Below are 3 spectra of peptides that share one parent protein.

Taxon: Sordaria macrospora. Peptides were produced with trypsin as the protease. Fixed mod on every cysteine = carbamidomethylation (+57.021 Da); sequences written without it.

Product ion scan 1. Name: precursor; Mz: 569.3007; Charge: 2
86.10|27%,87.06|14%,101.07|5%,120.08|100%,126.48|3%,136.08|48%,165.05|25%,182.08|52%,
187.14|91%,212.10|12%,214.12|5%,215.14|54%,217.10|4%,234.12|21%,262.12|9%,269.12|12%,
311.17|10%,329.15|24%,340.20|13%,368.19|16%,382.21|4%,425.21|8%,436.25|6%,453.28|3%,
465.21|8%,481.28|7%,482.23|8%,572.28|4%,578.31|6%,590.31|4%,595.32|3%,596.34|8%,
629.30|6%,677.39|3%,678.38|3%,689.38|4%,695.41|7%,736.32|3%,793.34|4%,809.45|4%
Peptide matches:
  TLIGPNVNFY (prob. 99%)
Peak labels:
182.08  y1+
329.15  y2+
215.14  b2+
596.34  b6+
695.41  b7+
809.45  b8+
736.32  y6-NH3+
677.39  b7-H2O+
678.38  b7-NH3+
187.14  a2+
212.10  PN internal
214.12  NV internal
234.12  NF-CO internal
262.12  NF internal
269.12  GPN internal
311.17  PNV internal
368.19  GPNV internal
382.21  IGPN internal
425.21  PNVN internal
86.10  imm. L/I
87.06  imm. N
120.08  imm. F
136.08  imm. Y

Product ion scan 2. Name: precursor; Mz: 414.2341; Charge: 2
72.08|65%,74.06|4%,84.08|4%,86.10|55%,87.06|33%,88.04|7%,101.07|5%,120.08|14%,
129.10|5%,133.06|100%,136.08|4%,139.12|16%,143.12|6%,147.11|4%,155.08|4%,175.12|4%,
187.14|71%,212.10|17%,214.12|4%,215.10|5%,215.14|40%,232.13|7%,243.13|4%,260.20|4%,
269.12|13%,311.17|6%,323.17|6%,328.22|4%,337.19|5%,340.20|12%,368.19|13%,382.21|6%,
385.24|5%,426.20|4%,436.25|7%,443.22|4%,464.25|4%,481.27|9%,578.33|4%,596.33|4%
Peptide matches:
  TLIGPNVN (prob. 98%)
Peak labels:
133.06  y1+
232.13  y2+
443.22  y4+
215.14  b2+
328.22  b3+
385.24  b4+
214.12  y2-H2O+
215.10  y2-NH3+
426.20  y4-NH3+
578.33  b6-H2O+
74.06  a1+
187.14  a2+
155.08  GP internal
212.10  PN internal
269.12  GPN internal
311.17  PNV internal
368.19  GPNV internal
382.21  IGPN internal
72.08  imm. V
86.10  imm. L/I
87.06  imm. N

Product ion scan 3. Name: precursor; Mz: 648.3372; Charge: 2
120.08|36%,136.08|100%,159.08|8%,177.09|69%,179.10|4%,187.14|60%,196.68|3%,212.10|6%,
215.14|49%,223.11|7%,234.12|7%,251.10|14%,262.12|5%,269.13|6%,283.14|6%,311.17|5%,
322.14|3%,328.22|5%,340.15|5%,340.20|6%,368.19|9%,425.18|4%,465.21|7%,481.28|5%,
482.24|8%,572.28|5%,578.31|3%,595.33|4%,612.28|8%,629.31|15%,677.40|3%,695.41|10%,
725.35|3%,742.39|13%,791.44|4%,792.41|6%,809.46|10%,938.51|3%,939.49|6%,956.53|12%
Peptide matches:
  TLIGPNVNFYSA (prob. 99%)
Peak labels:
177.09  y2+
340.15  y3+
215.14  b2+
328.22  b3+
695.41  b7+
809.46  b8+
956.53  b9+
159.08  y2-H2O+
322.14  y3-H2O+
677.40  b7-H2O+
791.44  b8-H2O+
938.51  b9-H2O+
939.49  b9-NH3+
187.14  a2+
212.10  PN internal
223.11  YS-CO internal
234.12  NF-CO internal
251.10  YS internal
262.12  NF internal
269.13  GPN internal
311.17  PNV internal
368.19  GPNV internal
425.18  NFY internal
572.28  PNVNF internal
120.08  imm. F
136.08  imm. Y

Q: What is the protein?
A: Maltose/galactoside acetyltransferase domain-containing protein (SMACR_08658, A0A8S8ZKL0).

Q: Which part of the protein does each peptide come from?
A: TLIGPNVN (138-145), TLIGPNVNFY (138-147), TLIGPNVNFYSA (138-149).

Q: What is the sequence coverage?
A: The covered part amounts to 12 of 242 residues (5%).